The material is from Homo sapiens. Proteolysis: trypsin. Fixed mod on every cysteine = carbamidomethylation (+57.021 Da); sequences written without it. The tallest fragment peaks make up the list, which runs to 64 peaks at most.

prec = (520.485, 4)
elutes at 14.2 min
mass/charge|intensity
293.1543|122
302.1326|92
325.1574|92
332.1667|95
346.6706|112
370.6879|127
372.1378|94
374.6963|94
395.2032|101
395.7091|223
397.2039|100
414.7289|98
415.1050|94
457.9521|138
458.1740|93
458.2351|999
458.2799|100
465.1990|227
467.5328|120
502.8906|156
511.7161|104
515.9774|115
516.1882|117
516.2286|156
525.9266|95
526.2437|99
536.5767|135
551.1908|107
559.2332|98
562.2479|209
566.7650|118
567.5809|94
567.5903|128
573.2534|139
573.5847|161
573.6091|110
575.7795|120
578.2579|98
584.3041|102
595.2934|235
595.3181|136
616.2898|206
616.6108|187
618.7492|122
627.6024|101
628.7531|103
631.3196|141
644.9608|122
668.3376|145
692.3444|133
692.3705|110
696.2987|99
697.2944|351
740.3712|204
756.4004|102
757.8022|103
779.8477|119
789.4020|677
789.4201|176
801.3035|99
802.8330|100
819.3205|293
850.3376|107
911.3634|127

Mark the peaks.
346.6706	y6 2+
395.2032	y7 2+
458.2351	y4
465.1990	y11 3+
502.8906	y12 3+
515.9774	parent-H2O 4+
516.2286	parent-NH3 4+
536.5767	y13 3+
566.7650	y10-H2O 2+
573.2534	b5
573.5847	b14 3+
575.7795	y10 2+
578.2579	y5-NH3
595.2934	y5
668.3376	b6-H2O
692.3444	y6
697.2944	y11 2+
789.4020	y7
802.8330	b13-NH3 2+
911.3634	b7-H2O

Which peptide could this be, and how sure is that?
QSQQTLY[Phospho]HSHPPHPADR (very likely, 95%)